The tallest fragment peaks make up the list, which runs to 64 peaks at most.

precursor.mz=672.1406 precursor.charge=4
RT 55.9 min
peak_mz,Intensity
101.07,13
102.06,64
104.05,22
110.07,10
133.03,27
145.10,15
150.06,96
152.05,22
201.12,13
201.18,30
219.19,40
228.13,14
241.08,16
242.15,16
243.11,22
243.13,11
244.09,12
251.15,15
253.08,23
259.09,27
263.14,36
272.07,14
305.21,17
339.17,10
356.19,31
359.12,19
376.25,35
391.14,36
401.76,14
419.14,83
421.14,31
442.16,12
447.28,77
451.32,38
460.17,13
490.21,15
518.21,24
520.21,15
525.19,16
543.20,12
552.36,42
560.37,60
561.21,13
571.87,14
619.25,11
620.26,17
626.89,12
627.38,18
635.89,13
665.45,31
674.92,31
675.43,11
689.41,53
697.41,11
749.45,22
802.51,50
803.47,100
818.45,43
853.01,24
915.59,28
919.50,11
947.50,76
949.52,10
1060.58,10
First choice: (+304.21)-AALEEELQNIQNIIHLTK(+304.21) (99%)
Mods: an iTRAQ 8-plex tag on the N-terminus and an iTRAQ 8-plex tag on K18 | Chemical formula: C105[13C]14H201N31[15N]2O36 | Theoretical neutral mass: 2684.5322 Da | Error: +0.4 ppm | Share of listed intensity explained: 44% | Protein match: Putative raf-like serine/threonine-protein kinase phl-like (C7M84_001265, A0A423TU51) | Stretches of unproven order: N9-I10, N12-I13
Assigned peaks: 447.28 (b2), 947.50 (b6), 102.06 (imm(E)), 560.37 (b3), 689.41 (b4), 802.51 (y4), 818.45 (b5), 552.36 (y2), 451.32 (y1), 376.25 (b1), 356.19 (internal LQN), 665.45 (y3), 915.59 (y5), 749.45 (y10²⁺), 627.38 (y8-NH3²⁺), 305.21 (tag ion), 401.76 (y4²⁺), 571.87 (y7²⁺), 101.07 (imm(Q)), 635.89 (y8²⁺), 626.89 (y8-H2O²⁺), 919.50 (a6), 110.07 (imm(H)), 1060.58 (b7)

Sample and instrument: The sample comes from Penaeus vannamei. Experimental condition: material: hepatopancreas; treatment: white spot syndrome virus infection; time: 12 h post infection. Protein digestion was performed with trypsin. The experiment used Q Exactive HF as its mass spectrometer.